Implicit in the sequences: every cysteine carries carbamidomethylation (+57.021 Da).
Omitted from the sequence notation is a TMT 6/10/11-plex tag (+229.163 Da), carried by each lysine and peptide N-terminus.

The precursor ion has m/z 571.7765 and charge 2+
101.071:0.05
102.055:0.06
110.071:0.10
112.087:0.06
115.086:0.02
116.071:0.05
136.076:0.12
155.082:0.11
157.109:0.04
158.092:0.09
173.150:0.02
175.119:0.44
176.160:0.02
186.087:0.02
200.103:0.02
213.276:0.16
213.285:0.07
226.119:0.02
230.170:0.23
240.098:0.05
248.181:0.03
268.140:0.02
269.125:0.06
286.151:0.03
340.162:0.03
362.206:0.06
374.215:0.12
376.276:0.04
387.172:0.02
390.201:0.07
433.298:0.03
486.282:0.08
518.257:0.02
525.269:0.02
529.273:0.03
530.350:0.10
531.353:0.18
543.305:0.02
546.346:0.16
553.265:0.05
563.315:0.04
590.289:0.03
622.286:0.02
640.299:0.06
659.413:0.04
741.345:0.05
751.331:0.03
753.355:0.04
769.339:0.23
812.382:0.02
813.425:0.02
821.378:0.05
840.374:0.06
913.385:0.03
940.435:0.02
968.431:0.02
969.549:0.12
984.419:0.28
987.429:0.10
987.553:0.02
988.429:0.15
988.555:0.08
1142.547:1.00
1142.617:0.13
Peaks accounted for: imm(Q) 101.071; imm(E) 102.055; imm(R-NH3) 112.087; imm(Y) 136.076; y1-H2O 157.109; y1-NH3 158.092; y1 175.119; whole tag 230.170; y2-NH3 286.151; a1 362.206; y3 374.215; b1 390.201; a2 525.269; b2 553.265; y5 590.289; b3-H2O 622.286; b3 640.299; a4 741.345; b4-H2O 751.331; y6 753.355; b4 769.339; a5 812.382; b5 840.374; a6 940.435; b6 968.431; prec 1142.547
Candidate peptides:
1. CYSEAQR (0.98)
Error: -0.4 ppm; Backbone bonds with an ion: 6 of 6; Source protein: Low-density lipoprotein receptor-related protein 10 (LRP10, Q7Z4F1); Taxon: Homo sapiens; Precursor neutral mass: 1141.538 Da; Residues the ladder does not order: none

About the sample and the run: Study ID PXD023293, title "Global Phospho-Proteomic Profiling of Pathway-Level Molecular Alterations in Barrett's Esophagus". Material from Homo sapiens was analysed. The sample: material: esophageal biopsy; multiplexed: Barrett's esophagus, paired adjacent normal and non-Barrett's control biopsies. The proteins were cleaved with trypsin. Source instrument: Q Exactive HF-X. These are deconvoluted peaks, so an ion of higher charge, the precursor included, can appear at its 1+ m/z.